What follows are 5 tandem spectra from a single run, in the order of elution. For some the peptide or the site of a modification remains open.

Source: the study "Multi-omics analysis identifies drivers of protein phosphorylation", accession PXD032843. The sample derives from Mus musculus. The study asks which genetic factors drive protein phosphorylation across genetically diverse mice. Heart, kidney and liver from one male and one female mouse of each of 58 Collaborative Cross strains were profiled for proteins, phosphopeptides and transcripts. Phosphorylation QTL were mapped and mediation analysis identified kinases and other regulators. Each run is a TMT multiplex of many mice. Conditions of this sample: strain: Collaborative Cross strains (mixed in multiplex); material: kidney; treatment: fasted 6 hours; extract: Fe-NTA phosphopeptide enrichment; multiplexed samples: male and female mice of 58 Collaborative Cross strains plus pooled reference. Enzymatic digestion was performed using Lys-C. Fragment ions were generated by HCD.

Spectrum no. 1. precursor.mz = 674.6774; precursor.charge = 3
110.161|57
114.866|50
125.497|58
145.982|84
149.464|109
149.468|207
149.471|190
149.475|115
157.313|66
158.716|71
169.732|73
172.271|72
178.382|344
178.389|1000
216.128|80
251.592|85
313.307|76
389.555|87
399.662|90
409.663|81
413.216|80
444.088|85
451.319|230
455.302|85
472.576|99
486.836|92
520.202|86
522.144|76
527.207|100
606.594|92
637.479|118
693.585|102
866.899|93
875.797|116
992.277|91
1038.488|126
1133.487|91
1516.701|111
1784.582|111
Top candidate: unidentified

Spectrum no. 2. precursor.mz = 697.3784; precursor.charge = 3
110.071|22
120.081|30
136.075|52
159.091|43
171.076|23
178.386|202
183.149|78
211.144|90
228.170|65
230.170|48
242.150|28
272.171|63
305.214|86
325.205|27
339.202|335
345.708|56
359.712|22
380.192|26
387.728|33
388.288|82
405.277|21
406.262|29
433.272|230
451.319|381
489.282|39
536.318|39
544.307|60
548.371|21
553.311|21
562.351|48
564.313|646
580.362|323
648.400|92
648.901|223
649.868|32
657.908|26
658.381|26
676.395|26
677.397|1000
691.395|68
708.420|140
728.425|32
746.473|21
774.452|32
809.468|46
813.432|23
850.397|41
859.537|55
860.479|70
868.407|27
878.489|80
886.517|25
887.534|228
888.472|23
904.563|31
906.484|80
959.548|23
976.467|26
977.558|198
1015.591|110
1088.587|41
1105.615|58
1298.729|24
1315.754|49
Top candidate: [+304.2071]-QMIPLQVS[+79.9663]TQEK[+304.2071] - firm
Bond coverage: 11 of 11
Protein's organism: Mus musculus
Annotated peaks:
mz,ion
183.149,internal-IP-28
211.144,internal-IP
242.150,internal-LQ
305.214,tag ion
339.202,internal-PLQ
345.708,y3-18(2+)
405.277,a1
433.272,b1
451.319,y1
489.282,y6-98(2+)
536.318,a2
553.311,y7-98(2+)
562.351,y2-18
564.313,b2
580.362,y2
658.381,y9-98(2+)
677.397,b3
708.420,y3
774.452,b4
809.468,y4
859.537,a5
878.489,y5-98
887.534,b5
976.467,y5
977.558,y6-98
1015.591,b6
1105.615,y7-98
1315.754,y9-98

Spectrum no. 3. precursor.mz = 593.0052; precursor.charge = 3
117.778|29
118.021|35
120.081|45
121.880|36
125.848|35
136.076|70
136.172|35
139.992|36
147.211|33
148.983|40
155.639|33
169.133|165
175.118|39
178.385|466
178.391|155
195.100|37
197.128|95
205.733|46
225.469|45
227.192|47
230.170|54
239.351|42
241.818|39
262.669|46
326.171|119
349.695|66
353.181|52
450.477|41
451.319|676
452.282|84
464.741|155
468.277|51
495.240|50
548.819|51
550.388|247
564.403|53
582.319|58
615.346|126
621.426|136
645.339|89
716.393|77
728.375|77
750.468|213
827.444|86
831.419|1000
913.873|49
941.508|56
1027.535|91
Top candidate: [+304.2071]-FYTDPVEAVK[+304.2071] - firm
Bond coverage: 8 of 9
Protein's organism: Mus musculus
Annotated peaks:
mz,ion
120.081,F immonium
136.076,Y immonium
169.133,internal-PV-28
197.128,internal-PV
326.171,internal-PVE
451.319,y1
452.282,b1
550.388,y2
615.346,b2
621.426,y3
716.393,b3
750.468,y4
831.419,b4
1027.535,b6

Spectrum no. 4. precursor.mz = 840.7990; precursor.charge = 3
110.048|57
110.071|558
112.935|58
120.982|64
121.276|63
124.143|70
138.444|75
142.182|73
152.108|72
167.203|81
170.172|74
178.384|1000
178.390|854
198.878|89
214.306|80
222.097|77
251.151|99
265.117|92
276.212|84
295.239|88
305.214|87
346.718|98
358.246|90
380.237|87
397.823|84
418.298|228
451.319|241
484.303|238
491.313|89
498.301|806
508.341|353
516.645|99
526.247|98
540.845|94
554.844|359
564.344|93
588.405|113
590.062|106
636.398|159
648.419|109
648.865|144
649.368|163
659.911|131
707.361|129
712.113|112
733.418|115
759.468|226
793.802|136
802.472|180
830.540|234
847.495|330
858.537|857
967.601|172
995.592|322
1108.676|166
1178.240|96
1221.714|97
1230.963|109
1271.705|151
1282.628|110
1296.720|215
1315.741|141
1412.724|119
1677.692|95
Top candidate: [+304.2071]-LGINGVHLPLSTS[+79.9663]PNQGK[+304.2071] - fair; or [+304.2071]-LGINGVHLPLS[+79.9663]TSPNQGK[+304.2071] - speculative; or [+304.2071]-LGINGVHLPLST[+79.9663]SPNQGK[+304.2071] - speculative
Protein's organism: Mus musculus
Annotated peaks for the leading candidate:
mz,ion
110.071,H immonium
251.151,internal-HL
305.214,tag ion
418.298,b1
451.319,y1
491.313,y2-17
498.301,b7(2+)
508.341,y2
554.844,b8(2+)
588.405,b3
636.398,y3
659.911,b10(2+)
733.418,y4-17
759.468,b5
830.540,a6
847.495,y5
858.537,b6
967.601,a7
995.592,b7
1108.676,b8

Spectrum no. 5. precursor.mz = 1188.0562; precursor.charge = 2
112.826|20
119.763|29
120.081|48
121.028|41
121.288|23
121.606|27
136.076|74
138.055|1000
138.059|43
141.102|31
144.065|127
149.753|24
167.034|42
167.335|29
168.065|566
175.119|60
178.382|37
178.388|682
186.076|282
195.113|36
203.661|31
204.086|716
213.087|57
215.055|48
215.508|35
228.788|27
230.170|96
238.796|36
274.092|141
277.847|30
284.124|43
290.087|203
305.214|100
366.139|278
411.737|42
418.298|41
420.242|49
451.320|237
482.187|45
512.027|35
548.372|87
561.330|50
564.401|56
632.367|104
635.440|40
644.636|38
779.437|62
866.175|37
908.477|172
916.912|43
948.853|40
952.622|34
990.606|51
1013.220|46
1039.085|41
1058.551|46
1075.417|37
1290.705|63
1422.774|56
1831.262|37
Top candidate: unidentified